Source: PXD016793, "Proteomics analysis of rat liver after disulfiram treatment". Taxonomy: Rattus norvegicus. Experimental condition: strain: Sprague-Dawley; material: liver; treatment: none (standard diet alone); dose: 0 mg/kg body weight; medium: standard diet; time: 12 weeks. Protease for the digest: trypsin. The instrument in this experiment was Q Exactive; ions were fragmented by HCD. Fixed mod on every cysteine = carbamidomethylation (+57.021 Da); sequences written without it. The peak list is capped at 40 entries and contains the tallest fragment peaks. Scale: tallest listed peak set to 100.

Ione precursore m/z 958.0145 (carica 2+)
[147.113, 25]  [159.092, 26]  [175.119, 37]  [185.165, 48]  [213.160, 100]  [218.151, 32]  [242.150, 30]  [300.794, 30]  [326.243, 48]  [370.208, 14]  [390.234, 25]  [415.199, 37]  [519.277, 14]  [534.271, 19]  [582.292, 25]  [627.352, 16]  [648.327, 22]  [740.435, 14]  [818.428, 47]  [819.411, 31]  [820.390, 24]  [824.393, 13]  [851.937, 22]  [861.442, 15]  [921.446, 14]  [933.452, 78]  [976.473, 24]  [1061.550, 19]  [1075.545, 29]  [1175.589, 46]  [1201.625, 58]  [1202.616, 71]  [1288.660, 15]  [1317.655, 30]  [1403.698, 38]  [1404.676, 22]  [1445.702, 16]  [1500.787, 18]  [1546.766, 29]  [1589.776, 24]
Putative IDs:
1) LVLWDINKN[Deamidated]GIEETAAK | 0.95
Mods: deamidation on N9; Monoisotopic mass: 1914.0098 Da; Mass error: +2.4 ppm; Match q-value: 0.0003; Order taken from the database: L1-V2, G10-I11, T14-A15
Peak assignments: 213.160 b2, 933.452 y9, 185.165 a2, 326.243 b3, 818.428 y8, 1175.589 y11, 1403.698 y13, 415.199 internal LWD, 218.151 y2, 159.092 W immonium, 147.113 y1, 390.234 y4, 1589.776 y14, 648.327 y6, 851.937 y15^2, 1061.550 y10, 627.352 b5, 1288.660 y12, 740.435 b6, 519.277 y5